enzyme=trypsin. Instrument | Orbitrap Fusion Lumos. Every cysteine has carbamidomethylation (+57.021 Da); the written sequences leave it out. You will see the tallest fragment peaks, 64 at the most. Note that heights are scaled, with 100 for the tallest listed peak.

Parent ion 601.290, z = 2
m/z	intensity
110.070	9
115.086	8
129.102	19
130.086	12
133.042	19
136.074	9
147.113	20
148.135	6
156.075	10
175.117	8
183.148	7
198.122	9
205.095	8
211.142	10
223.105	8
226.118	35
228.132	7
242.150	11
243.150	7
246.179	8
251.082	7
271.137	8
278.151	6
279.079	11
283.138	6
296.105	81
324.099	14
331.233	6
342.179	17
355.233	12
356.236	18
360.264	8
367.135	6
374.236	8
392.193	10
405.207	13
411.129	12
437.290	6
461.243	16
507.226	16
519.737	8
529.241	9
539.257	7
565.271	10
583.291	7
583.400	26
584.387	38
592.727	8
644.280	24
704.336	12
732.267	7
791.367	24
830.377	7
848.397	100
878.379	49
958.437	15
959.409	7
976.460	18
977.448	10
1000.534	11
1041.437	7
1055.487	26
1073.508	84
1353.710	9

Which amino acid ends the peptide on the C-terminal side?
That is arginine (R).

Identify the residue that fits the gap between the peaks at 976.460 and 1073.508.
For a gap of 97.048, the match is proline (P), with residue mass 97.053.

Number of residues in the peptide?
13 residues in total.

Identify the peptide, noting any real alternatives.
GAPQGSGWAGASR (prob. 0.99)

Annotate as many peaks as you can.
175.117,y1
198.122,a3
226.118,b3
283.138,PQG internal
461.243,y5
704.336,y7
791.367,y8
830.377,y9-H2O
848.397,y9
958.437,y10-H2O
959.409,y10-NH3
976.460,y10
1055.487,y11-H2O
1073.508,y11
Probable second peptide in the scan: CYSFHDNMK (2+, m/z 601.24): y1 147.113, y2 278.151, b2 324.099, y3 392.193, b3 411.129, y5 644.280, y7 878.379, y8 1041.437